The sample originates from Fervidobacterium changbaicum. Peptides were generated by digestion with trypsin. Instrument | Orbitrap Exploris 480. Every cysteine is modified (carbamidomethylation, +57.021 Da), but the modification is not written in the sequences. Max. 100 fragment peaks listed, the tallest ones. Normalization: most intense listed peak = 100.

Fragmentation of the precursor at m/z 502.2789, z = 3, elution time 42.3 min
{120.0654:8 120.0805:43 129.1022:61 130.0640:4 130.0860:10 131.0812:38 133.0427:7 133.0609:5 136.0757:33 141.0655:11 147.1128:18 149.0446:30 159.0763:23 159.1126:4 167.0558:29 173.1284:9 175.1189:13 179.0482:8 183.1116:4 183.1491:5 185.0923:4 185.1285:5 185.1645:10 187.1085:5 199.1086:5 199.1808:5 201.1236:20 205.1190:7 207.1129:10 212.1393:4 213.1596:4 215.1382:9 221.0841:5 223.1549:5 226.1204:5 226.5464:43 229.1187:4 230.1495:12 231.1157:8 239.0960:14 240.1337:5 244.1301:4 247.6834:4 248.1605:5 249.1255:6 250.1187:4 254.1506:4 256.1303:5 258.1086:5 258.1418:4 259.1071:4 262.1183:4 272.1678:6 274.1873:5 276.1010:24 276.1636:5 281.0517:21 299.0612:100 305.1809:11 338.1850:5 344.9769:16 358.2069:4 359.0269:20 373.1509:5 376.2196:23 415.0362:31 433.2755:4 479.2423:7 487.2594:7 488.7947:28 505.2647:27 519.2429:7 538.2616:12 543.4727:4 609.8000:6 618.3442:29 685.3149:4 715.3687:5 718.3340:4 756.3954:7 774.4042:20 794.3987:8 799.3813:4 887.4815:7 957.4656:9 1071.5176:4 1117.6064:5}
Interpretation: SATKVTADIIEAGTK, 0.99
Modifications: none
Chemical formula: C64H113N17O24
Calculated monoisotopic mass: 1503.8144 Da
Protein match: 3-phosphoglycerate dehydrogenase (CBS1_01055, A0ABX5QQ32)
Residues: 49-63
Organism: Fervidobacterium changbaicum
Measured neutral mass: 1503.815 Da
Fragment matches: y1-H2O+ (129.1022) | a2+ (131.0812) | y6+ (618.3442) | y5+ (505.2647) | b2+ (159.0763) | y4+ (376.2196) | b8+ (774.4042) | y1+ (147.1128) | y2-H2O+ (230.1495) | y3+ (305.1809) | b2-H2O+ (141.0655) | y1-NH3+ (130.0860) | b8-H2O+ (756.3954) | b9+ (887.4815) | y2+ (248.1605) | y11+ (1117.6064) | int. EAG (258.1086) | y5-H2O++ (244.1301) | y4-H2O+ (358.2069)